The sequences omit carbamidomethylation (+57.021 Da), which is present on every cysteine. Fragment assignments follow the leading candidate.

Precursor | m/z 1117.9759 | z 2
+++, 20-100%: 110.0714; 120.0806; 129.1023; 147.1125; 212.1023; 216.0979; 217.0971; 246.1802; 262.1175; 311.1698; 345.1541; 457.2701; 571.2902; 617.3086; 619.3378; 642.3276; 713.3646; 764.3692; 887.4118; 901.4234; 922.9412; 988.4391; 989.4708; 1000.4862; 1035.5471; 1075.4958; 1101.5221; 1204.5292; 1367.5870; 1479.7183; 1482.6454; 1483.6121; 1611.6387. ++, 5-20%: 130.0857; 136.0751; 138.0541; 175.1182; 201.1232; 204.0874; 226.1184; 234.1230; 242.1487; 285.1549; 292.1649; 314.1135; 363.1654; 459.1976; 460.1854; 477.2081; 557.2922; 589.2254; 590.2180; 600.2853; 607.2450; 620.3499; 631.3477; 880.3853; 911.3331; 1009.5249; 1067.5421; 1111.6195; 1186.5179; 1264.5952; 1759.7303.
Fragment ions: 147.11 is y1 +K | 246.18 is y2 +V | 457.27 is y4 +PN | 617.31 is y5 +C | 764.37 is y6 +F | 901.42 is y7 +H | 1075.50 is y9 +SS | 1204.53 is y10 +E | 1367.59 is y11 +Y | 1482.65 is y12 +D | 262.12 is b2 +FN | 363.17 is b3 +T | 477.21 is b4 +N | 129.10 is y1-H2O | 130.09 is y1-NH3 | 600.29 is y5-NH3 | 1186.52 is y10-H2O | 345.15 is b3-H2O | 459.20 is b4-H2O | 460.19 is b4-NH3 | 607.25 is b5-NH3 | 234.12 is a2 | 212.10 is internal-PN | 216.10 is internal-NT | 311.17 is internal-PNV | 110.07 is H immonium | 120.08 is F immonium | 136.08 is Y immonium
Best candidate: FNTNFEDYESSHFCPNVK
Probability: 0.99
PTMs: only the fixed ones | Formula: C99H135N25O33S | Precursor mass error: -0.1 ppm | Matched intensity: 61% | Species: Homo sapiens | Order not shown by the fragments: F1-N2, F5-E6, P15-N16

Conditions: Origin (species): Homo sapiens. Experimental condition: run type: fraction series; strain: MHCC97H; material: cells; health: hepatocellular carcinoma; method: Q Exactive, data-dependent LC-MS/MS. Dissociation method: HCD.